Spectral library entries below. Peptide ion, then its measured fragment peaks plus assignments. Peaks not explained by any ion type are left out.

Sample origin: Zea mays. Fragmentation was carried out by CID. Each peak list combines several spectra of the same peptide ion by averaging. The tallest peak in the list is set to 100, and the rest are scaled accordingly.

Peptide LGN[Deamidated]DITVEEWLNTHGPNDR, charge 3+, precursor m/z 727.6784
401.161[16] (b(4)),
486.241[16] (a(5)),
512.243[15] (y(9)++),
514.245[59] (b(5)),
587.294[19] (a(6)),
605.285[8] (y(10)++),
615.288[7] (b(6)),
689.970[11] (y(18)+++),
695.311[15] (y(6)),
696.351[10] (b(7)-H2O),
714.357[12] (b(7)),
734.320[19] (y(12)++),
734.826[19] (y(12)++ M+1),
775.349[7] (y(13)-NH3++),
783.857[24] (y(13)++),
796.364[10] (y(7)),
834.380[100] (y(14)++),
890.920[45] (y(15)++),
910.391[16] (y(8)),
1005.945[26] (y(17)++),
1034.459[56] (y(18)++)
Estimated confidence: 99%

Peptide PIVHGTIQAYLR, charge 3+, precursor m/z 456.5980
434.231[13] (y(3)-NH3),
451.261[41] (y(3)),
522.293[100] (y(4)),
529.778[24] (y(9)++),
577.328[15] (a(6)),
579.311[12] (y(10)++),
587.330[19] (b(6)-H2O),
588.323[19] (b(11)-H2O++),
605.330[36] (b(6)),
633.326[63] (y(5)-NH3),
650.352[50] (y(5)),
700.406[22] (b(7)-H2O),
718.424[17] (b(7)),
763.437[25] (y(6)),
921.504[26] (y(8))
Estimated confidence: 99%